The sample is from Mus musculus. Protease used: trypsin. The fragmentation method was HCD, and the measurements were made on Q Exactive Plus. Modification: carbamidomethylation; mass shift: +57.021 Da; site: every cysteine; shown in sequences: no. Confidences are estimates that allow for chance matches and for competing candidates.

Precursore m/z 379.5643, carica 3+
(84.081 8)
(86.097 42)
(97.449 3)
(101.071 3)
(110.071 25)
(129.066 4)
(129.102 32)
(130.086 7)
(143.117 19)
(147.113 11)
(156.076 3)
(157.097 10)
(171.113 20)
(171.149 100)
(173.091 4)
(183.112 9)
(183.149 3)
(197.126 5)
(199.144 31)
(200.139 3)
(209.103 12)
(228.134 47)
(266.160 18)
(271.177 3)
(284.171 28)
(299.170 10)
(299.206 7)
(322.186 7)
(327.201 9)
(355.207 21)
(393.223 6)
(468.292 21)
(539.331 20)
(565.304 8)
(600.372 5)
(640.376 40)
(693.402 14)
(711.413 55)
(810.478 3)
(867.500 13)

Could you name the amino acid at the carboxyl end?
That is lysine (K).

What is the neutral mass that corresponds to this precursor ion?
First m/z − 1.00728, then × 3: 1135.671 Da.

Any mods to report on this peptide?
None to report.

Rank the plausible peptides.
VVAGVATALAHK
ID confidence: 0.99

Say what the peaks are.
- Imm-K-NH3, 84.081
- Imm-L/I, 86.097
- internal-AG-CO, 101.071
- Imm-H, 110.071
- internal-AG, 129.066
- y1-H2O, 129.102
- y1-NH3, 130.086
- internal-VA-CO, 143.117
- y1, 147.113
- internal-GV, 157.097
- internal-VA, 171.113
- a2, 171.149
- internal-AT, 173.091
- b2, 199.144
- internal-AH, 209.103
- internal-VAG, 228.134
- y2-H2O, 266.160
- y2, 284.171
- internal-AGVA, 299.170
- a4, 299.206
- internal-LAH, 322.186
- b4, 327.201
- y3, 355.207
- internal-ALAH, 393.223
- y4, 468.292
- y5, 539.331
- y6, 640.376
- y7-H2O, 693.402
- y7, 711.413
- y8, 810.478
- y9, 867.500